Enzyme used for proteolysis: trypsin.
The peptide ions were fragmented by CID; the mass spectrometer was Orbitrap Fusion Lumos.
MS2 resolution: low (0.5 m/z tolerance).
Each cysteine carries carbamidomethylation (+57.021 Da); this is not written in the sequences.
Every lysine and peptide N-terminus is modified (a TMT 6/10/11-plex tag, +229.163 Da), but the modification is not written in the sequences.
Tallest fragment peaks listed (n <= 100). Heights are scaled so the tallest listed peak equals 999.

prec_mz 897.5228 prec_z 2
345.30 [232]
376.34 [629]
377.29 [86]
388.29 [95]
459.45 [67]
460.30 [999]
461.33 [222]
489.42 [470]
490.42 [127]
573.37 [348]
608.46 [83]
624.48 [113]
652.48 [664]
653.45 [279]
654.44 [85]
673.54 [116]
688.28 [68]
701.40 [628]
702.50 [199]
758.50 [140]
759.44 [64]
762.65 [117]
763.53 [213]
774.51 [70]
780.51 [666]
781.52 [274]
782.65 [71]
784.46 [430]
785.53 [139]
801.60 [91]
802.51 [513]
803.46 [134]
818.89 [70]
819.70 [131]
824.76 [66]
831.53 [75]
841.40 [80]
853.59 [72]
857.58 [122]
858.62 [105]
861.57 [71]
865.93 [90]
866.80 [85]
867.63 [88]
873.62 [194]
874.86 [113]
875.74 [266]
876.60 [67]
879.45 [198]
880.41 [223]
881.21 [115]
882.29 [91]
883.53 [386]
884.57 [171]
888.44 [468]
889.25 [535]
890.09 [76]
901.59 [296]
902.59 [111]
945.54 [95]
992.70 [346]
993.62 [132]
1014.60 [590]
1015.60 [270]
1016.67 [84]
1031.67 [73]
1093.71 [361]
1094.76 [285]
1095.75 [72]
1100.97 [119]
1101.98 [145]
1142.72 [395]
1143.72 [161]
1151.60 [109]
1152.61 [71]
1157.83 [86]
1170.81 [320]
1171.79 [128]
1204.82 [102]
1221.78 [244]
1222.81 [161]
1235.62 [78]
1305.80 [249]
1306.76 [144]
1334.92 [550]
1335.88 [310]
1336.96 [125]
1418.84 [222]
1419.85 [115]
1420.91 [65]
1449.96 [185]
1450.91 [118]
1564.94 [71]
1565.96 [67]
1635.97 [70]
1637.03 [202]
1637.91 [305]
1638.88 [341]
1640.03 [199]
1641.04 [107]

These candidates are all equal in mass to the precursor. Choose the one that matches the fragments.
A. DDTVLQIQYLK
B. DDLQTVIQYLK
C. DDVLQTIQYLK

Choose B, DDLQTVIQYLK.

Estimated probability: 99%
Assigned peaks:
345.30	b1
376.34	y1
377.29	y1 iso1
460.30	b2
461.33	b2 iso1
489.42	y2
490.42	y2 iso1
573.37	b3
652.48	y3
653.45	y3 iso1
701.40	b4
702.50	b4 iso1
763.53	y4-17
774.51	a5
780.51	y4
781.52	y4 iso1
784.46	b5-18
785.53	b5-18 iso1
802.51	b5
803.46	b5 iso1
883.53	b6-18
884.57	b6-18 iso1
888.44	prec-18^2
901.59	b6
902.59	b6 iso1
992.70	y6
993.62	y6 iso1
1014.60	b7
1015.60	b7 iso1
1093.71	y7
1094.76	y7 iso1
1142.72	b8
1143.72	b8 iso1
1204.82	y8-17
1221.78	y8
1222.81	y8 iso1
1305.80	b9
1306.76	b9 iso1
1334.92	y9
1335.88	y9 iso1
1418.84	b10
1419.85	b10 iso1
1449.96	y10
1450.91	y10 iso1